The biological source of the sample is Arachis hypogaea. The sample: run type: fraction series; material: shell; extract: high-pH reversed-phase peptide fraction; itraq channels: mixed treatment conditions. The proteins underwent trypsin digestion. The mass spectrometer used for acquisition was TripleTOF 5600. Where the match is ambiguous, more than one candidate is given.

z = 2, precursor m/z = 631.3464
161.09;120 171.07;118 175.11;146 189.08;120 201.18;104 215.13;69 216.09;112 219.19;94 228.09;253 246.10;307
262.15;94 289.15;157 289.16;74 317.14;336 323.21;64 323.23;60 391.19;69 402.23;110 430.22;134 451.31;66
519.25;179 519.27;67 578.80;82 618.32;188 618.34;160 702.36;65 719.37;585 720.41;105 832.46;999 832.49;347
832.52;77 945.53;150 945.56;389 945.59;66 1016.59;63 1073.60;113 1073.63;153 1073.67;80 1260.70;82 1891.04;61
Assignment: TSGAILTVQESR, probability 0.99
Formula: C52H92N16O20; Mass error: +8.6 ppm; Explained intensity: 60%; Bond coverage: 10 of 11; Neutral mass: 1260.678 Da; Stretches of unproven order: T1-S2
Annotation: 832.46 (y7), 719.37 (y6), 317.14 (b4), 246.10 (b3), 228.09 (b3-H2O), 618.32 (y5), 519.25 (y4), 289.15 (a4), 945.53 (y8), 175.11 (y1), 430.22 (b5), 189.08 (b2), 1073.60 (y10), 402.23 (a5), 262.15 (y2), 391.19 (y3), 1016.59 (y9)